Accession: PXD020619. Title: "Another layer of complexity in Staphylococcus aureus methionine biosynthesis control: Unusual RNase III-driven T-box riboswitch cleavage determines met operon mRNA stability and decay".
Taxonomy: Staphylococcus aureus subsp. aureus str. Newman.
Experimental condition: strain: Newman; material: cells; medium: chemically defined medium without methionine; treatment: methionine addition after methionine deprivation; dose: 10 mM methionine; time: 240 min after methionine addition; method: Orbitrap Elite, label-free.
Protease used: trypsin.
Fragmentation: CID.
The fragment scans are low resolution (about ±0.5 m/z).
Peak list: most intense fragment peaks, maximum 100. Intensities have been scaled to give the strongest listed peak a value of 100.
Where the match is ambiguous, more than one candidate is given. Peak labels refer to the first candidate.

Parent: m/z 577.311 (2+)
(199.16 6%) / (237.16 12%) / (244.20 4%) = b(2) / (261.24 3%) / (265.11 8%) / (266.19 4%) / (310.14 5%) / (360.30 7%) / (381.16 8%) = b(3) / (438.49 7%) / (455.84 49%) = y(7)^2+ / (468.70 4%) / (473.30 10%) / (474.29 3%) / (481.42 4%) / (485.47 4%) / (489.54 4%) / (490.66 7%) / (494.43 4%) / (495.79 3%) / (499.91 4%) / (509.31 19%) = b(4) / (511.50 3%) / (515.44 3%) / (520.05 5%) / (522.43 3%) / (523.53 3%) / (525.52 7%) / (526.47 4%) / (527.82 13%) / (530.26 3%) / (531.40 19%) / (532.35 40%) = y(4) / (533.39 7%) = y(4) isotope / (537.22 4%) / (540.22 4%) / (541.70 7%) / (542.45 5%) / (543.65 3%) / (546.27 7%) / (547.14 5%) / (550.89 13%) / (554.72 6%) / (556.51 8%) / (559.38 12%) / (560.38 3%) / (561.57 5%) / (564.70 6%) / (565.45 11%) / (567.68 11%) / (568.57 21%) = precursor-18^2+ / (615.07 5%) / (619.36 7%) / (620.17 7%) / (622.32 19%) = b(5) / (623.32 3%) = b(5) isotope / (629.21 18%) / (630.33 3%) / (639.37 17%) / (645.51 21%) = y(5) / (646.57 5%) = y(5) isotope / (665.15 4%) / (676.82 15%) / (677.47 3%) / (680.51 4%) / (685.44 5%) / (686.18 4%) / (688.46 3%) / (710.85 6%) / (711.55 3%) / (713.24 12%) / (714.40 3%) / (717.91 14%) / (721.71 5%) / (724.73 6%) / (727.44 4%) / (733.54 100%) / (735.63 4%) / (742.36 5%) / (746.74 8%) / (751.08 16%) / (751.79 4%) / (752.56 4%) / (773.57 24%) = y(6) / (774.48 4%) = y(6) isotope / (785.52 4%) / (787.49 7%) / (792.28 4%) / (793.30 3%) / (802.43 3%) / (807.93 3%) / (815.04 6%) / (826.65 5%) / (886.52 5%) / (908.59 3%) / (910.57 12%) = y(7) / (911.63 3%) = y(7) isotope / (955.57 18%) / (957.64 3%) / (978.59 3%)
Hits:
#1 (cam)-GEHQLPLFR (confidence 0.70)
#2 GE(cam)HQLPLFR (confidence 0.10)
Measured neutral mass: 1152.607 Da